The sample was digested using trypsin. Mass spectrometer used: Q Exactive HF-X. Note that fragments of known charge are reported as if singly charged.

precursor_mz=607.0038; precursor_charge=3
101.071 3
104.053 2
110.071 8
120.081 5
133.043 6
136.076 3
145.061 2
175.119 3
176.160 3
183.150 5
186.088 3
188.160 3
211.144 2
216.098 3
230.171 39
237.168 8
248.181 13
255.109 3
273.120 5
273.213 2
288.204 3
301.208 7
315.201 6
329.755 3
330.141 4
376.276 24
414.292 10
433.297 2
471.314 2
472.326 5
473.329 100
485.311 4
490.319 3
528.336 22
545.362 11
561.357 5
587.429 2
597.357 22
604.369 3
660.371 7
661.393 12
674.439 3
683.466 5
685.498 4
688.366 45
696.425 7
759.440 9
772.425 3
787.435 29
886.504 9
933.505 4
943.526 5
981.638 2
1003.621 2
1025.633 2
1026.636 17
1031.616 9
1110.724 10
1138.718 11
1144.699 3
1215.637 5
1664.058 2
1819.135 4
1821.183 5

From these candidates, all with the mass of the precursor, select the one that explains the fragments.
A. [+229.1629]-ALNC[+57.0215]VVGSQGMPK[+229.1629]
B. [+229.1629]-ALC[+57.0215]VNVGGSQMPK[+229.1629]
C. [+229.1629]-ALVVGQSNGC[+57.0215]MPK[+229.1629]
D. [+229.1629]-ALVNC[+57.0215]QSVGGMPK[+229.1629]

A. b and y ions that find a matching peak: 14 for A, 11 for B, 7 for C and 9 for D.

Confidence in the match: confident, 99%
Ion assignments: 101.07 Imm-Q, 104.05 Imm-M, 133.04 Imm-C(cam), 145.06 internal GS, 186.09 internal QG, 216.10 internal SQ, 230.17 tag ion, 237.17 y2 2+, 255.11 internal GSQ-H2O, 273.12 internal GSQ, 273.21 a1, 301.21 b1, 330.14 internal GSQG, 376.28 y1, 414.29 b2, 473.33 y2, 528.34 b3, 604.37 y3, 660.37 a4, 661.39 y4, 688.37 b4, 759.44 a5, 772.43 y5-NH3, 787.44 b5, 886.50 b6, 933.51 y7, 943.53 b7, 1215.64 b10